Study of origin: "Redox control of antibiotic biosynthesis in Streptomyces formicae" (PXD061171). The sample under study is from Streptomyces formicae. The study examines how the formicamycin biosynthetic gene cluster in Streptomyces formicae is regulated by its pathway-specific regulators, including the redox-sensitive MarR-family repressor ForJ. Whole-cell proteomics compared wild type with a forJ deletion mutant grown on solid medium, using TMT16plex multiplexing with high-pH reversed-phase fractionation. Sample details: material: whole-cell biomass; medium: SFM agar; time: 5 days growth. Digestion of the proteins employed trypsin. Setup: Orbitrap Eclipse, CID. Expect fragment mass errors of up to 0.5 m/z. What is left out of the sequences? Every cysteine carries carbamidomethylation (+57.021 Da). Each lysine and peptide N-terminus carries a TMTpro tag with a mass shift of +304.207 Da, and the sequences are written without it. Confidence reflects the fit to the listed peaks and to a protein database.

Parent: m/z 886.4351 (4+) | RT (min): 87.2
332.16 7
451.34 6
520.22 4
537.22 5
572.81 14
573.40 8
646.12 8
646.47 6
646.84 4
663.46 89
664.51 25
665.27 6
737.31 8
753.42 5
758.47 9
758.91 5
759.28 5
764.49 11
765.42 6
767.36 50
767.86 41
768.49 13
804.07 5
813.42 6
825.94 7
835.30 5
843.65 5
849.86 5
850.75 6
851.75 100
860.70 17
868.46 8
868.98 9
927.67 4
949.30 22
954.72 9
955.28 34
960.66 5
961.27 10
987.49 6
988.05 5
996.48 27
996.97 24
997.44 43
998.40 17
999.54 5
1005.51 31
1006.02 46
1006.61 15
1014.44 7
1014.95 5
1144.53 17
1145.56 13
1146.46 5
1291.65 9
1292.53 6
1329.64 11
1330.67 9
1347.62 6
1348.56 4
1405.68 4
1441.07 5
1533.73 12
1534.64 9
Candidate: SDDDFIFFNQPSGPGVTYQSGGGTTPDK
Confidence in the match: 90%
Not ruled out: none
PTMs: only the fixed ones
Elemental formula: C145[13C]14H234N34[15N]4O53
Precursor error: -0.6 ppm
Matched intensity: 45%
Bonds covered: 10 of 27
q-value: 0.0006
Precursor neutral mass: 3541.711 Da
Ion assignments: {"451.34": "y1", "663.46": "y3", "332.16": "y3²⁺", "764.49": "y4", "758.47": "y12²⁺", "1005.51": "y18²⁺", "737.31": "b4", "997.44": "b6", "1144.53": "b7", "572.81": "b7²⁺", "1291.65": "b8", "1405.68": "b9", "1533.73": "b10", "767.36": "b10²⁺", "1014.44": "b16²⁺", "996.48": "y18-H2O²⁺", "664.51": "y3 isotope", "765.42": "y4 isotope", "998.40": "b6 isotope", "1145.56": "b7 isotope", "1292.53": "b8 isotope", "1534.64": "b10 isotope"}